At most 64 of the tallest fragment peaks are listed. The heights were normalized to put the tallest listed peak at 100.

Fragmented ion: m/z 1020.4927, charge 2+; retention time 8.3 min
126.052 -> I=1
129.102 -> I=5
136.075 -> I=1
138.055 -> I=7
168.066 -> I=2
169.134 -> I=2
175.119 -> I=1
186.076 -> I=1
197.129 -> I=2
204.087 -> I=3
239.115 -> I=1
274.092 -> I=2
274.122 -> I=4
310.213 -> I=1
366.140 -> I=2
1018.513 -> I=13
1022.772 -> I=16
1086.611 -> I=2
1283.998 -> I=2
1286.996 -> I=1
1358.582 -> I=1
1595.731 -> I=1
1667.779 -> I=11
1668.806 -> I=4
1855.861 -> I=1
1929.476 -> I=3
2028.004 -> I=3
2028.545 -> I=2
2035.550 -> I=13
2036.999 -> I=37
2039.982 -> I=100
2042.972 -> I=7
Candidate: CGLVPVLAENYKTEGESCK
Chance of being right: 60%
Alternative assignments: none found
Neutral mass: 2038.971 Da
Fragment annotation: 1358.582: y12; 1667.779: y15; 274.122: b3; 129.102: y1-18; 2039.982: prec; 136.075: Y immonium

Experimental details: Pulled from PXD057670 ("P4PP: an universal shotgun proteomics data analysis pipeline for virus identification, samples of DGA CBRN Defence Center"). Sample details: strain: Vero; material: cell culture supernatant; extract: SP3 bead-based trypsin digest. Proteins were cut into peptides with trypsin. Instrument = Q Exactive.